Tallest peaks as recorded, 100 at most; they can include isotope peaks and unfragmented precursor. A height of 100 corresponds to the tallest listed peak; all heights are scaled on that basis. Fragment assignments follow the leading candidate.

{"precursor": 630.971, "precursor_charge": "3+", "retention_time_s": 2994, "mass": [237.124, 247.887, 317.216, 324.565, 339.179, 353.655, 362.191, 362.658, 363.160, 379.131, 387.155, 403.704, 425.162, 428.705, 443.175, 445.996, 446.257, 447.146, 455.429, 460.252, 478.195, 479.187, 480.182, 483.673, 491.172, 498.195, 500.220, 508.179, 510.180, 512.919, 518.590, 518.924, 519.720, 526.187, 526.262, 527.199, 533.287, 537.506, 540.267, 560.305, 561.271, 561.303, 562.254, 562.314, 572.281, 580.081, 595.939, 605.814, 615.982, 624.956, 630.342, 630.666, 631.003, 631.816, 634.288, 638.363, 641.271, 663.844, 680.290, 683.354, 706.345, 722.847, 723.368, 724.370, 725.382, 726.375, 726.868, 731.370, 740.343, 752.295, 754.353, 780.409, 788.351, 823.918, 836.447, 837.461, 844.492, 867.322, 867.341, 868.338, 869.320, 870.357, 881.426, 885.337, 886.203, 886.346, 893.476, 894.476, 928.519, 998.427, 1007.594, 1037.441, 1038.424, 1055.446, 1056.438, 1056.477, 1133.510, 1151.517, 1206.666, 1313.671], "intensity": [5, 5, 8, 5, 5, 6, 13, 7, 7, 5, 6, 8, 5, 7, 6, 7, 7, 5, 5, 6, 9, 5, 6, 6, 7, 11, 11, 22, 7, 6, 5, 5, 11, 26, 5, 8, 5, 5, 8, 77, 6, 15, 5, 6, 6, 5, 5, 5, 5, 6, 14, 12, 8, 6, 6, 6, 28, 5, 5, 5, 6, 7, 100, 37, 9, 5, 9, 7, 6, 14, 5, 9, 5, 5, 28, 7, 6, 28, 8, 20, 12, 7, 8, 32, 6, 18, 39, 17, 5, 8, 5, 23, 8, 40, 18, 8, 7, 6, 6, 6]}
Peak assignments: 317.216 = y3 +AVK, 446.257 = y4 +E, 560.305 = y5 +N, 723.368 = y6 +Y, 362.191 = y6²⁺, 836.447 = y7 +L, 893.476 = y8 +G, 683.354 = y12²⁺, 780.409 = y13²⁺ +H(+57.02), 823.918 = y14²⁺ +S, 881.426 = y15²⁺ +D, 526.187 = b4, 885.337 = b7 +PFD, 443.175 = b7²⁺, 998.427 = b8 +L, 1055.446 = b9 +G, 706.345 = y6-NH3, 508.179 = b4-H2O, 752.295 = b6-H2O, 867.322 = b7-H2O, 1037.441 = b9-H2O, 498.195 = a4, 624.956 = precursor-H2O³⁺, 478.195 = internal YNEA, 561.303 = y5 13C, 724.370 = y6 13C, 886.346 = b7 13C, 894.476 = y8 13C
Peptide candidates: {"EDSH(+57.02)PFDLGLYNEAVK": "favoured, 80%"}
Measured neutral mass: 1889.891 Da

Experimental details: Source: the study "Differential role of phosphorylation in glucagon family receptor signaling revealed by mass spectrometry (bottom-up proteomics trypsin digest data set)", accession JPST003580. Sample species: Homo sapiens. The sample: strain: FreeStyle 293-F; material: cells; treatment: vehicle (DMSO); time: 10 min. The peptides result from digestion with trypsin.